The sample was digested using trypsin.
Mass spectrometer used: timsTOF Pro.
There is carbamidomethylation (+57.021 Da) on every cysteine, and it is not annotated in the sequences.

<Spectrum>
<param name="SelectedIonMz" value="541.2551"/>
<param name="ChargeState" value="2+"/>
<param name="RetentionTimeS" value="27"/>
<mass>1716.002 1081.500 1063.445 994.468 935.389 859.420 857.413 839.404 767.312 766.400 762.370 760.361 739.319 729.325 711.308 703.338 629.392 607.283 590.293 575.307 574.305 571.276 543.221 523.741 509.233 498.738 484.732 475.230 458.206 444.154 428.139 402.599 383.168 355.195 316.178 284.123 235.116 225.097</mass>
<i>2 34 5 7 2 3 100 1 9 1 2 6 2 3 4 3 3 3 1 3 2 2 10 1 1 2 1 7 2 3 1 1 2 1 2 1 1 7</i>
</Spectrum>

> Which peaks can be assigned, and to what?
225.097	b(2)+
235.116	HP internal
284.123	PGE internal
458.206	y(4)-NH3+
475.230	y(4)+
543.221	PGEVC internal
574.305	y(5)+
607.283	b(6)+
703.338	y(6)+
739.319	a(7)+
760.361	y(7)+
767.312	b(7)+
839.404	y(8)-H2O+
857.413	y(8)+
935.389	b(9)+
994.468	y(9)+
1081.500	precursor+

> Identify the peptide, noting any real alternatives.
SHPGEVCPAK
Reliability: very high

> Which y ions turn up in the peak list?
y4, y5, y6, y7, y8 and y9.